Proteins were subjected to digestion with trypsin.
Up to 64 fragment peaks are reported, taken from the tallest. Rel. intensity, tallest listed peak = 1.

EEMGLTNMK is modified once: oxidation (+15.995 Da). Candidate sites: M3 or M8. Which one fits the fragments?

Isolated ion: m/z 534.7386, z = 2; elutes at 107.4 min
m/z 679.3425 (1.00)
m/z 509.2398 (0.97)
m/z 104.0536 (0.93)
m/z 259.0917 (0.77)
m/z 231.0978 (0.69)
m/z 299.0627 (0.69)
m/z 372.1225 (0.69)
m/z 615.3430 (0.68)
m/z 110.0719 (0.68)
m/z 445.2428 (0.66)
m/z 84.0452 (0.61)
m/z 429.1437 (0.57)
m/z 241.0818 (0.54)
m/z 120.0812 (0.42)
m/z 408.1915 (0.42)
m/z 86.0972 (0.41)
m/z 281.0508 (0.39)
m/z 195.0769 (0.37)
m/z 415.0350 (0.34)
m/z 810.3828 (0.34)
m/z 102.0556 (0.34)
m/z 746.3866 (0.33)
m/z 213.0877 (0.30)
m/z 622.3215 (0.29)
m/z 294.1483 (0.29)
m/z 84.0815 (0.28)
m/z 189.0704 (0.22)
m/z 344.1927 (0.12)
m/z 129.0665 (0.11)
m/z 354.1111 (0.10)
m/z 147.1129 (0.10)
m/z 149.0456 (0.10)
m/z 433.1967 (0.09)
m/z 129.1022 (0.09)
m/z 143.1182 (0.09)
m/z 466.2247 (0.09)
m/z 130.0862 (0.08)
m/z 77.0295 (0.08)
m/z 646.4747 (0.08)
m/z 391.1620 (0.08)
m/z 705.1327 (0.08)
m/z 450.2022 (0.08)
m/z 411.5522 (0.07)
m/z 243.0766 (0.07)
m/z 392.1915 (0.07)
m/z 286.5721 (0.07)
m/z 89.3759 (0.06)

The site is M8: EEMGLTNM[+15.9949]K. M8 fits y3 at 408.1915, y4 at 509.2398 and y6 at 679.3425; the alternative, M3, fails to.

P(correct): 99%
Fragment ions: immonium E-18 (84.0452), immonium K-17 (84.0815), immonium L/I (86.0972), a1 (102.0556), immonium M (104.0536), y1-18 (129.1022), y1-17 (130.0862), y1 (147.1129), int. MG (189.0704), a2 (231.0978), b2-18 (241.0818), b2 (259.0917), y2 (294.1483), y3-64 (344.1927), b3-18 (372.1225), y3-17 (391.1620), y3 (408.1915), b4-18 (429.1437), y4-64 (445.2428), y4 (509.2398), y6-64 (615.3430), y5 (622.3215), y6 (679.3425), y7-64 (746.3866), y7 (810.3828)